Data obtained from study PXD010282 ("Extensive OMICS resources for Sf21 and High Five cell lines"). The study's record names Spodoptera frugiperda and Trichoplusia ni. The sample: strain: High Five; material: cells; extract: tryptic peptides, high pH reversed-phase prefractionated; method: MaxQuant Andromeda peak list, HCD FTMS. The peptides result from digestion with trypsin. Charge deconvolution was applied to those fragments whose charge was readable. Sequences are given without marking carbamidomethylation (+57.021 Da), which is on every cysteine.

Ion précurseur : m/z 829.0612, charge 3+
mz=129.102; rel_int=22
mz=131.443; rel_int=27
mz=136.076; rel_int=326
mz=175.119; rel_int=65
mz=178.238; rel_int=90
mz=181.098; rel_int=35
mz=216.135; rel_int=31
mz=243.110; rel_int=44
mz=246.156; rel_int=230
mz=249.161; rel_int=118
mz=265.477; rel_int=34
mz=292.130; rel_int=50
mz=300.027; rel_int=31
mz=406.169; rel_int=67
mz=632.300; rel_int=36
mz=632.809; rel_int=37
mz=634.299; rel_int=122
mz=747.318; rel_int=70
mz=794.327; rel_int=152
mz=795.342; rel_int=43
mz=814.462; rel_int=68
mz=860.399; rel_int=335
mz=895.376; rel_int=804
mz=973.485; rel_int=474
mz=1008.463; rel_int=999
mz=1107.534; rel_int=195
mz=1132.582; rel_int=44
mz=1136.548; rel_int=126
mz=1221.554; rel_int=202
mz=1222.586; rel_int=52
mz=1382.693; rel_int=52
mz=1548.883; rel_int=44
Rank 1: ASSKEEDILYQNVITCCIDAR (confidence 0.99)
Modifications: only the fixed ones
Share of listed intensity explained: 83%
Cleavages seen: 13 of 20
Residues whose order the peaks leave open: A1-D7, C17-I18
Marked peaks: immonium Y 136.08; y1 175.12; y3^2 181.10; int(SK) 216.14; int(QN) 243.11; y2 246.16; int(YQ) 292.13; int(YQN) 406.17; b11^2 632.81; y5 634.30; b7 747.32; y6 794.33; b8 860.40; y7 895.38; b9 973.49; y8 1008.46; y9 1107.53; b10 1136.55